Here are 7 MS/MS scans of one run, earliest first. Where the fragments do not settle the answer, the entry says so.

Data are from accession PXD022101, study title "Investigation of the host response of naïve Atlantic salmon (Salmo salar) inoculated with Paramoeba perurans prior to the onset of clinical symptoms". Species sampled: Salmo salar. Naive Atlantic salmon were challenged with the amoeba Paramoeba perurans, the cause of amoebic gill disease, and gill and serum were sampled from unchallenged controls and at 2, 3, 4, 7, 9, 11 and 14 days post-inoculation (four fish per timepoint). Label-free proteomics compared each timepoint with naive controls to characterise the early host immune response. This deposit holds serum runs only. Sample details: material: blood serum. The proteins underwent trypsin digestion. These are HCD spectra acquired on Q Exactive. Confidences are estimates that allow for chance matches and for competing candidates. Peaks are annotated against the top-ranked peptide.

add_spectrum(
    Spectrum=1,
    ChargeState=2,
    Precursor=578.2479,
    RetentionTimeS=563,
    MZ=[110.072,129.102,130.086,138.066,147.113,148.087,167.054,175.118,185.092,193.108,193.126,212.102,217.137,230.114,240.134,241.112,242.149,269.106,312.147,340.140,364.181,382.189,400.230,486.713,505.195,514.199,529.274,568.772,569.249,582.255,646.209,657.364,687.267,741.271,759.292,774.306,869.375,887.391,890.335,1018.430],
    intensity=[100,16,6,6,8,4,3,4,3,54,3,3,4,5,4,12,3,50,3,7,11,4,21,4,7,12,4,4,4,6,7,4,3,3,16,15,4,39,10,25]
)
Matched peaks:
y_1 +K	147.113
y_6	687.267
y_7 +S	774.306
y_8 +I	887.391
y_9 +M	1018.430
b_2 +HM	269.106
b_3 +I	382.189
b_9^2	505.195
y_1-H2O	129.102
y_1-NH3	130.086
y_8-H2O	869.375
b_3-H2O	364.181
a_2	241.112
prec-H2O^2	569.249
Imm-H	110.072
Suggested sequence: HMISGAC[+57.0215]TEK and a sodium ion in place of a proton (+21.982 Da), position not fixed by the fragments, good

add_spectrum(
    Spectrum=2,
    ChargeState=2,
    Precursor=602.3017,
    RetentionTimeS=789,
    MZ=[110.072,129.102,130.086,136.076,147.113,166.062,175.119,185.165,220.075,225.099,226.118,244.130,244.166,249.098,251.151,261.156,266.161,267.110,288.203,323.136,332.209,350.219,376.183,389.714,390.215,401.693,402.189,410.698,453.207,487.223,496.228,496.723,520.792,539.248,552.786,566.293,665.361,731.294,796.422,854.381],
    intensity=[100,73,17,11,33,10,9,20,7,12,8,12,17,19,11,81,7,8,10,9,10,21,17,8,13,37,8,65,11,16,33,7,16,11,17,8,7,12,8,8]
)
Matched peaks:
y_1 +K	147.113
y_2 +N	261.156
y_3 +N[+0.9840]	376.183
y_4 +Y	539.248
y_7 +SEV	854.381
y_8^2 +H	496.228
b_3 +VLH	350.219
b_5 +SE	566.293
b_6 +V	665.361
y_1-H2O	129.102
y_1-NH3	130.086
y_2-NH3	244.130
y_8-H2O^2	487.223
b_3-H2O	332.209
a_2	185.165
int. HS	225.099
int. LH	251.151
int. HSEV	453.207
Imm-H	110.072
Imm-Y	136.076
Suggested sequence: VLHSEVYN[+0.9840]NK, good

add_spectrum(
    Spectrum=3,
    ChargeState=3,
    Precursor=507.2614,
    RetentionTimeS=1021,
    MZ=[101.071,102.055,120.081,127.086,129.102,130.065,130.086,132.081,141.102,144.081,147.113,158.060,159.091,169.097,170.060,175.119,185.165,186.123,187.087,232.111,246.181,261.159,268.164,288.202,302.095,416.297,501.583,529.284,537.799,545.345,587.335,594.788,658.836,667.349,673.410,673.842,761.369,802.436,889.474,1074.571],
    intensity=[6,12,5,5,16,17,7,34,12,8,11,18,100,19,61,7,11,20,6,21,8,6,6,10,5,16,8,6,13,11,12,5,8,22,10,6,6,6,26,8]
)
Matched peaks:
y_1 +K	147.113
y_3 +LR	416.297
y_4 +E	545.345
y_5 +Q	673.410
y_6 +E	802.436
y_7 +S	889.474
y_8^2 +K[+57.0215]	537.799
y_9^2 +V	587.335
y_10^2 +C[+57.0215]	667.349
y_1-H2O	129.102
y_1-NH3	130.086
y_8-NH3^2	529.284
y_10-NH3^2	658.836
prec-NH3^3	501.583
Imm-Q	101.071
Imm-E	102.055
Imm-W	159.091
Suggested sequence: WC[+57.0215]VK[+57.0215]SEQELRK, good

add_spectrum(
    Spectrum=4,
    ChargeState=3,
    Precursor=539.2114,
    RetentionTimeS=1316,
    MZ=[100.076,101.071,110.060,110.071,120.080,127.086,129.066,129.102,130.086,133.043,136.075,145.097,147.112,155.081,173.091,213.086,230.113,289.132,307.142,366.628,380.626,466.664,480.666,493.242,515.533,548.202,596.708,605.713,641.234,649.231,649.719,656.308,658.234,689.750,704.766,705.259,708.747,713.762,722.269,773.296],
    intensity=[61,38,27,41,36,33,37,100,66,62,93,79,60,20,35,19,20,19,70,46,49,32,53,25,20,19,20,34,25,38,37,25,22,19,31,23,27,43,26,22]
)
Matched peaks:
y_1 +K	147.112
y_2 +C[+57.0215]	307.142
y_4 +SV	493.242
y_5 +Y	656.308
y_10^2	658.234
y_11^2 +Q	722.269
y_12^3 +T	515.533
b_2 +AT	173.091
y_1-H2O	129.102
y_1-NH3	130.086
y_2-H2O	289.132
y_10-H2O^2	649.231
y_11-NH3^2	713.762
b_2-H2O	155.081
a_2	145.097
int. TQ	230.113
Imm-Q	101.071
Imm-C(cam)	133.043
Imm-Y	136.075
Suggested sequence: ATQEYEAEYSVC[+57.0215]K and a calcium ion in place of two protons (+37.947 Da), position not fixed by the fragments, good

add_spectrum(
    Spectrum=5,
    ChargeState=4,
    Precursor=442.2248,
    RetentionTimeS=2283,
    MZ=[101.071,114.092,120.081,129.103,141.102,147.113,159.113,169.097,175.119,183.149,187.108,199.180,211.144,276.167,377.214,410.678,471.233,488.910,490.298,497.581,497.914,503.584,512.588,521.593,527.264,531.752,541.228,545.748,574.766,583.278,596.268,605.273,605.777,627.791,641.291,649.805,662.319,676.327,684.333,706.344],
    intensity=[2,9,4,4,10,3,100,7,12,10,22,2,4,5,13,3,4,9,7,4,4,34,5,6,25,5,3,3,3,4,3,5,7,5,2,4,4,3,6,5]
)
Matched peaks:
y_1 +R	175.119
y_2 +T	276.167
y_3 +T	377.214
y_4 +L	490.298
y_11^2	649.805
y_12^2 +L	706.344
b_2 +SV	187.108
y_10-NH3^2	605.777
y_11-NH3^2	641.291
b_2-H2O	169.097
a_2	159.113
int. PL-CO	183.149
int. PL	211.144
Imm-Q	101.071
Suggested sequence: SVAPLAENLQSQLTTR, carrying a calcium ion in place of two protons (+37.947 Da) at an undetermined site, tentative

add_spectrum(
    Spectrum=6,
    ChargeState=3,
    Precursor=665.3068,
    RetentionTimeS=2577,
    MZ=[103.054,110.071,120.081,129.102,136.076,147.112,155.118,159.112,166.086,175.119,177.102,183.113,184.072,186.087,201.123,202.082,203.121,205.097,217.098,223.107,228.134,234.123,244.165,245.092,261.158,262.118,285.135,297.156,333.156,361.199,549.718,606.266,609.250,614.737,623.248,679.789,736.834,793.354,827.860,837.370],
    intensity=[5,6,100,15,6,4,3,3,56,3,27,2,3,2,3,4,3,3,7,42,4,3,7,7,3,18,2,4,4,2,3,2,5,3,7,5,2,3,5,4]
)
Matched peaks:
y_1 +F	166.086
y_2 +G	223.107
b_2 +FN	262.118
b_3 +A	333.156
b_10^2	549.718
b_11^2 +F	623.248
b_12^2 +I	679.789
b_14^2 +LN	793.354
y_2-H2O	205.097
b_2-NH3	245.092
b_11-NH3^2	614.737
b_15-H2O^2	827.860
a_2	234.123
int. NS-H2O	184.072
int. NA	186.087
int. NS	202.082
int. LN	228.134
int. FI	261.158
int. HF	285.135
Imm-H	110.071
Imm-F	120.081
Suggested sequence: FNADSDSSHHFILNSVGF, good

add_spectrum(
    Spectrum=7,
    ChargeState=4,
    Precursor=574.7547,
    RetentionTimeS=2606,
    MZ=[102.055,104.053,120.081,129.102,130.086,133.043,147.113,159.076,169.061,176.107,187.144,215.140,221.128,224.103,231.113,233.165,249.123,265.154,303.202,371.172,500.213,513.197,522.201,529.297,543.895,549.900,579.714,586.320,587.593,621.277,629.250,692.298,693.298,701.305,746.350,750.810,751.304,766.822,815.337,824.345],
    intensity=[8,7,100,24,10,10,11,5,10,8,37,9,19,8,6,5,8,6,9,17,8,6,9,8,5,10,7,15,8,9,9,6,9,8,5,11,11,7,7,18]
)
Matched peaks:
y_1 +K	147.113
y_3 +GV	303.202
y_5 +PE	529.297
y_5^2	265.154
y_6 +G	586.320
y_7 +C[+57.0215]	746.350
y_11^2	579.714
y_12^2 +V	629.250
y_13^2 +K	693.298
y_14^2 +D	750.810
y_15^2 +F	824.345
y_15^3	549.900
y_16^3 +L	587.593
y_17^3 +T	621.277
y_1-H2O	129.102
y_1-NH3	130.086
y_15-H2O^2	815.337
b_2-H2O	169.061
b_13-H2O^2	701.305
b_14-H2O^2	766.822
a_1	102.055
a_2	159.076
int. TL-CO	187.144
int. TL	215.140
int. TF-CO	221.128
int. TF-H2O	231.113
int. TF	249.123
Imm-M	104.053
Imm-F	120.081
Imm-C(cam)	133.043
Suggested sequence: EGTFTLFDKVDAGMC[+57.0215]GPEGVK with a calcium ion in place of two protons (+37.947 Da) (unlocalised), good